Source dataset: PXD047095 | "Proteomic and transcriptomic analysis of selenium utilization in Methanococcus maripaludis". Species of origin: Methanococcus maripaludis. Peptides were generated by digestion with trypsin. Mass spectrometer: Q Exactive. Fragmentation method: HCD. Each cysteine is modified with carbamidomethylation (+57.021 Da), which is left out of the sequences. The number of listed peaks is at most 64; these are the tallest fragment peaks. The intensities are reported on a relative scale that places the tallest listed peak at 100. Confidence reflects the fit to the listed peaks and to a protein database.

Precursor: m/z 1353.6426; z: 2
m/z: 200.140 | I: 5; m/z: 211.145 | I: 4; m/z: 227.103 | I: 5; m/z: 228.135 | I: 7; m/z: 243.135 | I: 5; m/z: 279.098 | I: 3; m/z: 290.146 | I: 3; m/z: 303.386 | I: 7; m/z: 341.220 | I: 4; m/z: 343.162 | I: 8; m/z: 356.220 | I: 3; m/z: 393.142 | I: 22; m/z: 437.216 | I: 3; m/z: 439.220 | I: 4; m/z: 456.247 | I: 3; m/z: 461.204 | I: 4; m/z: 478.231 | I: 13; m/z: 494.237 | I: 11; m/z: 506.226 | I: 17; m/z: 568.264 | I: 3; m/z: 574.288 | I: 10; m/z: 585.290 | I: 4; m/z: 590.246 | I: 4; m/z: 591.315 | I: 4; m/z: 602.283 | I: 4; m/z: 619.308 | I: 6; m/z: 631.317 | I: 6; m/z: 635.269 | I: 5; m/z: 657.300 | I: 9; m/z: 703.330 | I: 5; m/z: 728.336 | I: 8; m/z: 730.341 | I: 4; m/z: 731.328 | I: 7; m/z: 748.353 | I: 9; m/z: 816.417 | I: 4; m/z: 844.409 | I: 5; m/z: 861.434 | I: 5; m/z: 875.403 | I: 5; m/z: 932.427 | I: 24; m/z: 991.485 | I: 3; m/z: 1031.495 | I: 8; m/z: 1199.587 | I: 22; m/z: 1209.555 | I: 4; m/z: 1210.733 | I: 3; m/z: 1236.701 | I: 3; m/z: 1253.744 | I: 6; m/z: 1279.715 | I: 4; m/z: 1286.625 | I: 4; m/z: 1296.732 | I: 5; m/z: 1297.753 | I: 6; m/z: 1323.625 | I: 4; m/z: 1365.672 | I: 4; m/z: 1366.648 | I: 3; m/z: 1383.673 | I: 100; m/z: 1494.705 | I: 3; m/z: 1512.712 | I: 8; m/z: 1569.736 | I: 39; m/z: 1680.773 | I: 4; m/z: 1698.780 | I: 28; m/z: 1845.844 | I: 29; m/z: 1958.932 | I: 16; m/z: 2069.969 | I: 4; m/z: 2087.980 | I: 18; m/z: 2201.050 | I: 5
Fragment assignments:
1383.673 → y13
1569.736 → y15
1845.844 → y17
1698.780 → y16
932.427 → y8
1199.587 → y11
393.142 → b3
2087.980 → y19
506.226 → b4
1958.932 → y18
478.231 → a4
494.237 → y4
657.300 → y5
748.353 → b6
1512.712 → y14
1031.495 → y9
728.336 → y6
343.162 → int(DNL)
228.135 → int(NL)
731.328 → b6-NH3
619.308 → b5
200.140 → int(NL-CO)
243.135 → int(IE)
227.103 → int(EP)
2201.050 → y20
844.409 → b7-NH3
875.403 → y7
861.434 → b7
2069.969 → y19-H2O
1680.773 → y16-H2O
1286.625 → y12
1365.672 → y13-H2O
730.341 → b6-H2O
341.220 → int(NLI)
602.283 → b5-NH3
591.315 → a5
356.220 → int(LIE)
991.485 → b8-NH3
456.247 → int(DNLI)
290.146 → y2
437.216 → y3
1366.648 → y13-NH3
279.098 → b2
1494.705 → y14-H2O
Assignment: YDNLIELFEGEPSPAVGFAYGFDR (confidence 99%)
Mods: none; Molecular formula: C126H176N28O39; Precursor error: +2.1 ppm; Explained intensity: 84%; Bonds covered: 20 of 23; Neutral mass: 2705.271 Da; Residues whose order the peaks leave open: Y1-D2, P14-A15, D23-R24